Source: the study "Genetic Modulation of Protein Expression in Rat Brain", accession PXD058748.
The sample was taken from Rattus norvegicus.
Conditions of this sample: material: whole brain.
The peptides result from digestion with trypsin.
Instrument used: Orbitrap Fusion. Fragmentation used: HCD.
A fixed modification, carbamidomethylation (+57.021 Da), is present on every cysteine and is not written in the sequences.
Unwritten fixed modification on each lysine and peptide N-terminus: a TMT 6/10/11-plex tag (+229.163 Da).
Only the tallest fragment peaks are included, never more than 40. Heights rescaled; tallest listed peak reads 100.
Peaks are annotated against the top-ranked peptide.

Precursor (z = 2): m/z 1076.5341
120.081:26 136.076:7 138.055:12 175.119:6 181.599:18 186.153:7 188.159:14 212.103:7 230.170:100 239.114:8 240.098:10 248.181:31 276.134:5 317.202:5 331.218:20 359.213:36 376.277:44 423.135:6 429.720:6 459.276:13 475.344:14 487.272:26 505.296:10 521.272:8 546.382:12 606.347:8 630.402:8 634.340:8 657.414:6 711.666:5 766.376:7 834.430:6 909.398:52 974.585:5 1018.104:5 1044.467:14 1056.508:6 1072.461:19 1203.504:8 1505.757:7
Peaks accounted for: immonium F = 120.081, immonium Y = 136.076, intact tag = 230.170, int(QF) = 276.134, a1 = 331.218, b1 = 359.213, y1 = 376.277, int(FCD) = 423.135, a2 = 459.276, y2 = 475.344, b2 = 487.272, y3 = 546.382, a3 = 606.347, b3 = 634.340, y4-NH3 = 657.414, b5 = 909.398, a6 = 1044.467, b6 = 1072.461, b7 = 1203.504
Best hit: EQFCDYMFQQAVK, very strong
Molecular formula: C91[13C]8H148N20[15N]2O27S2; Calculated mass: 2151.0535 Da; Error: +0.1 ppm; Matched intensity: 69%; Observed mass: 2151.054 Da; Stretches of unproven order: C4-D5, F8-Q10